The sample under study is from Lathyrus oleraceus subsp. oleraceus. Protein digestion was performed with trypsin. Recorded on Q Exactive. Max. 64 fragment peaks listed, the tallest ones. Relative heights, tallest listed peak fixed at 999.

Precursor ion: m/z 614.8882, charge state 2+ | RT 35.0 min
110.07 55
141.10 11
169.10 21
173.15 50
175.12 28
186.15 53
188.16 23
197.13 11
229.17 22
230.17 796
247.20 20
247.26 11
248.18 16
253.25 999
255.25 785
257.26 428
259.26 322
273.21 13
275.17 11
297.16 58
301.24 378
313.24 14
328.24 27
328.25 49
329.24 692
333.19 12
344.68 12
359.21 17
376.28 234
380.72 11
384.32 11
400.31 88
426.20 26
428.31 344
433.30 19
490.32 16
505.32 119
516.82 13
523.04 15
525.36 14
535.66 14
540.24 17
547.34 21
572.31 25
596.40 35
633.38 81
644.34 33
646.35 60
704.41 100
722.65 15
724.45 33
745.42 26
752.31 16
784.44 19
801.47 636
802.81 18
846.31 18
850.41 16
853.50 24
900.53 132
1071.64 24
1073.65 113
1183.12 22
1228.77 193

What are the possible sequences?
[TMT6plex]-VVPAQEK[TMT6plex]
Est. probability: 99%
Also possible: n/a

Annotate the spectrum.
- 230.17: whole tag
- 329.24: b1
- 801.47: y5
- 301.24: a1
- 428.31: b2
- 376.28: y1
- 1228.77: precursor
- 900.53: y6
- 505.32: y2
- 704.41: y4
- 400.31: a2
- 633.38: y3
- 297.16: PAQ internal
- 596.40: b4
- 724.45: b5
- 426.20: PAQE internal
- 853.50: b6
- 784.44: y5-NH3
- 525.36: b3